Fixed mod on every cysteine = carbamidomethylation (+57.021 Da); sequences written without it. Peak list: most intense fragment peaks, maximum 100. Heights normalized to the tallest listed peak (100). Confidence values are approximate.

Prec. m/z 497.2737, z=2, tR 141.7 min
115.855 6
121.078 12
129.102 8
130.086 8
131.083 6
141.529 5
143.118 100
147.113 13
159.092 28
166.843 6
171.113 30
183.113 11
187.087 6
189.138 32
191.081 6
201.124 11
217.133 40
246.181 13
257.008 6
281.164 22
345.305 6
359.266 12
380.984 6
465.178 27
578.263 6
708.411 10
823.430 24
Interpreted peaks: a2 = 143.118, b2 = 171.113, immonium W = 159.092, DYW internal = 465.178, y6 = 823.430, y1 = 147.113, y2 = 246.181, y3 = 359.266, y5 = 708.411, y1-NH3 = 130.086, y1-H2O = 129.102, LDYW internal = 578.263
Peptide: GLDYWIVK
Estimated confidence: 99%
Elemental formula: C49H72N10O12
Calculated mass: 992.5331 Da
Species: Physcomitrium patens
Stretches of unproven order: G1-L2, Y4-W5

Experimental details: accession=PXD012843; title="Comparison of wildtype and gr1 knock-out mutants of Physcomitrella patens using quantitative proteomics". Organism: Physcomitrium patens. Conditions of this sample: material: protonema; treatment: low light; mixed genotypes: wild type background (plastid roGFP2 sensor line) and gr1 knockout. For digestion, trypsin was used. The measurements used Q Exactive as the mass spectrometer and HCD for fragmentation.